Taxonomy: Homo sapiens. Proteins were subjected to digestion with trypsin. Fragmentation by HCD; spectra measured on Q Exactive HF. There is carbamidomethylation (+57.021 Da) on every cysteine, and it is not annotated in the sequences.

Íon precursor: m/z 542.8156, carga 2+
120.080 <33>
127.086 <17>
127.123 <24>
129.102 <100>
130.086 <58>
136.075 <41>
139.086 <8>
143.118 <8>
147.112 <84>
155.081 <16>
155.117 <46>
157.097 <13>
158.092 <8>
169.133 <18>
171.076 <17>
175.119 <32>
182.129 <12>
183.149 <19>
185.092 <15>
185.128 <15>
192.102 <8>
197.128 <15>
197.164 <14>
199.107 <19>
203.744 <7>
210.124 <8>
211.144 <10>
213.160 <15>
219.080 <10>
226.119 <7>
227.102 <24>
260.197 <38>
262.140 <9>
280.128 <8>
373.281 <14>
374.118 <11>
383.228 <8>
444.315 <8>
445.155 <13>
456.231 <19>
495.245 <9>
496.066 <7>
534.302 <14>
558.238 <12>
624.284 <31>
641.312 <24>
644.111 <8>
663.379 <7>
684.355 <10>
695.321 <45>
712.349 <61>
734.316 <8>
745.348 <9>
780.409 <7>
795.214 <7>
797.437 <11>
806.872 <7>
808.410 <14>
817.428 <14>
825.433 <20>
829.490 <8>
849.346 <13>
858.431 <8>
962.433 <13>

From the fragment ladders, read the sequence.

The precursor sits at m/z 542.8156 with charge 2+, so the neutral mass is 1083.617 Da.

Series: y; read from: C-terminus; start: water plus a proton (19.018):
y1 147.112: +128.094 = K
y2 260.197: +113.085 = L/I
y3 373.281: +113.084 = L/I
y4 444.315: +71.034 = A
y ion 817.428: +373.113 = an unassigned stretch
Step from the final y ion to the whole peptide (MH+): 267.20 = an unassigned stretch

Start at 1.007 (a proton) and follow the b series from the N-terminus:
b1 155.117: +154.110 = K with the terminal +26.02
b3 383.228: +228.111 = a gap (could be D + L/I, or E + V, or M + P, in either order)
b5 641.312: +258.084 = maybe E + E
b6 712.349: +71.037 = A
b7 825.433: +113.084 = L/I
From the final b ion to the full peptide (MH+, water subtracted): 241.18 = a gap (could be K + L/I, in either order)

Given the precursor mass, the b ion at 155.117 and the y ion at 817.428 break bonds that are 113.09 apart: L/I
Given the precursor mass, the b ion at 383.228 and the y ion at 817.428 break bonds that are 115.02 apart: D

These steps get as far as [+26.0157]-KLD[gap 258.084]ALLK, leaving the gaps open. Any L could be I.

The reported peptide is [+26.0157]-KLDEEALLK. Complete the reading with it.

258.084 Da is EE, whose residues add up to 258.085.
Its calculated mass is 1083.618 Da, and the precursor gives 1083.617.

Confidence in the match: 90%
Annotated peaks:
y1-H2O: 129.10
y1: 147.11
b6: 712.35
y1-NH3: 130.09
b1: 155.12
b6-NH3: 695.32
y2: 260.20
b5-NH3: 624.28
b5: 641.31
a1: 127.12
b7: 825.43
int AL: 185.13
y3: 373.28
y7: 817.43
b7-NH3: 808.41
precursor-NH3++: 534.30
int DEEA: 445.16
a7: 797.44
int DEE: 374.12
a6: 684.36
b4-NH3: 495.25
b3: 383.23
y4: 444.32